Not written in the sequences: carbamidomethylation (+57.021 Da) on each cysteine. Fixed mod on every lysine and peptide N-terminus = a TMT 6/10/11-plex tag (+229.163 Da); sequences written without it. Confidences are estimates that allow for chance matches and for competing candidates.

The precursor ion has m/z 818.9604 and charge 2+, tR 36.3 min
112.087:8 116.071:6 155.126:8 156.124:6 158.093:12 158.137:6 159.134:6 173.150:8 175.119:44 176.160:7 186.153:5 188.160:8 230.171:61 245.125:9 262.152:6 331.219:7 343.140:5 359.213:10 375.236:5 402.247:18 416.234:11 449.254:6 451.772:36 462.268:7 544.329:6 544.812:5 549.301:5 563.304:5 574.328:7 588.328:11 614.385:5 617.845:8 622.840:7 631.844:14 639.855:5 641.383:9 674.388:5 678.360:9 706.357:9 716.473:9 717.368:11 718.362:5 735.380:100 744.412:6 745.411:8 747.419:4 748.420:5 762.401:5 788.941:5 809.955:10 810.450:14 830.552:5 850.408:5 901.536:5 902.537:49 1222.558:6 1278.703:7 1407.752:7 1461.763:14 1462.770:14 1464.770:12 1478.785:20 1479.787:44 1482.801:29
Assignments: 175.119: y1 +R; 262.152: y2 +S; 375.236: y3 +L; 462.268: y4 +S; 549.301: y5 +S; 735.380: y6 +W; 850.408: y7 +D; 1278.703: y9 +KA; 639.855: y9^2; 359.213: b1 +E; 716.473: b2 +K; 902.537: b4 +AD; 544.812: b5^2 +W; 588.328: b6^2 +S; 631.844: b7^2 +S; 158.093: y1-NH3; 245.125: y2-NH3; 717.368: y6-H2O; 622.840: b7-H2O^2; 331.219: a1; 809.955: p-H2O^2; 810.450: p-NH3^2; 544.329: internal KAD; 112.087: imm. R-NH3; 230.171: intact tag
Hits:
* EKADWSSLSR | almost certain
Modified residues: only the fixed ones | Formula: C66[13C]8H119N17[15N]2O22 | Backbone bonds with an ion: 9 of 9 | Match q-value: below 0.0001 | Organism: Mus musculus

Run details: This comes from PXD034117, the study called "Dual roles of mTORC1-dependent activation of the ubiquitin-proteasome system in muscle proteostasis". The sample originates from Mus musculus. Experimental condition: material: skeletal muscle. The proteins were cleaved with trypsin. The mass spectrometer used for acquisition was Q Exactive HF.